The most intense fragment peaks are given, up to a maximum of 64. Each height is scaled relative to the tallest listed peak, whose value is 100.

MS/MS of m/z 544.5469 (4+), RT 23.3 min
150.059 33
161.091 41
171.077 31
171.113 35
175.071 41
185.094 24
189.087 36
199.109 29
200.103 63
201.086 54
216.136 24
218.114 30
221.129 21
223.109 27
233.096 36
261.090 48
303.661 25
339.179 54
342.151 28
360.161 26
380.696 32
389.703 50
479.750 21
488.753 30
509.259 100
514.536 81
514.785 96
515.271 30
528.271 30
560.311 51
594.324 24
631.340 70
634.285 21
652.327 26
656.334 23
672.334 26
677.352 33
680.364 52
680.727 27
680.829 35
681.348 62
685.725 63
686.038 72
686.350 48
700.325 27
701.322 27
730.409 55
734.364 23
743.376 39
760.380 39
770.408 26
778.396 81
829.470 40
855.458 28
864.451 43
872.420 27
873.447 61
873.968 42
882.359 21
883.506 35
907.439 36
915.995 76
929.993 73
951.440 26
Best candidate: RHSQPATPTPLQSRTSIVQA (0.90)
Modified residues: none
Molecular formula: C92H155N31O30
Mass error: +1.3 ppm
Intensity explained: 32%
Cleavages seen: 8 of 19
From protein: PDZ and LIM domain protein 7 (PDLIM7, Q9NR12)
Position in protein: 245-264
Marked peaks: 200.103 y2-H2O | 201.086 y2-NH3 | 218.114 y2 | 303.661 b5²⁺ | 339.179 b6²⁺ | 380.696 b7-H2O²⁺ | 389.703 b7²⁺ | 479.750 b9-H2O²⁺ | 488.753 b9²⁺ | 509.259 b4 | 528.271 b10-H2O²⁺ | 677.352 b6 | 760.380 b7-H2O | 770.408 b14-H2O²⁺ | 778.396 b7 | 864.451 b16-H2O²⁺ | 873.447 b16²⁺ | 929.993 b17²⁺

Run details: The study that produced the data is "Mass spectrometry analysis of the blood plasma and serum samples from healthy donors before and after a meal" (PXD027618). The sample originates from Homo sapiens. Conditions of this sample: material: blood serum; clinical group: healthy; extract: endogenous peptides (below 10 kDa ultrafiltrate, C18 desalted). No digest: the peptides were measured without adding a protease. The instrument used was Q Exactive HF.